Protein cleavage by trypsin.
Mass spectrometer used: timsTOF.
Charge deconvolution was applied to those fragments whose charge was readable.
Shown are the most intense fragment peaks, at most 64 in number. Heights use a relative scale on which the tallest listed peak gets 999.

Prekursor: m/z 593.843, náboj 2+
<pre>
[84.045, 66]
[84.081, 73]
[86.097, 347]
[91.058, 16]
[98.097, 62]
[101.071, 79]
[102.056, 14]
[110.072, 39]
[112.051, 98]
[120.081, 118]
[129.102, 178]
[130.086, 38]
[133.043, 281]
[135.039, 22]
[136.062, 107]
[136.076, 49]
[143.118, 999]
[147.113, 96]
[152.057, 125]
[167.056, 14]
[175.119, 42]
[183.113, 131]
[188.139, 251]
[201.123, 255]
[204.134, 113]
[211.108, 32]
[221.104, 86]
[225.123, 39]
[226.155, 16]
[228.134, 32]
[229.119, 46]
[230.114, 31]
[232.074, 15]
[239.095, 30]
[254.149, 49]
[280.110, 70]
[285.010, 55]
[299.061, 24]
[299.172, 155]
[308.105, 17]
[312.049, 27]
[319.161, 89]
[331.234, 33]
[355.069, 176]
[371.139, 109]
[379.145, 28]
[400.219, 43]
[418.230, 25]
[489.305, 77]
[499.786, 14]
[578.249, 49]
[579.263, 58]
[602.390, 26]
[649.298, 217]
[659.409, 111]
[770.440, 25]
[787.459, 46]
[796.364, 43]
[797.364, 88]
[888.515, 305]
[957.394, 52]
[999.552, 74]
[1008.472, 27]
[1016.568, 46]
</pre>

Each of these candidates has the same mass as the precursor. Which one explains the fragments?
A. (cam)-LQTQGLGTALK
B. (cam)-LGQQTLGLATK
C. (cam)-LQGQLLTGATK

Candidate A.

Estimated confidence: high
Identified fragments: {"imm(Q-NH3)": 84.045, "imm(K-NH3)": 84.081, "imm(L/I)": 86.097, "imm(Q)": 101.071, "y1-H2O": 129.102, "y1-NH3": 130.086, "a1": 143.118, "y1": 147.113, "internal GLG": 228.134, "internal GTA": 230.114, "b2": 299.172, "y3": 331.234, "b3": 400.219, "y5": 489.305, "y10-H2O²⁺": 499.786, "y6": 602.390, "y7": 659.409, "y8-NH3": 770.440, "y9": 888.515, "y10-NH3": 999.552, "y10": 1016.568}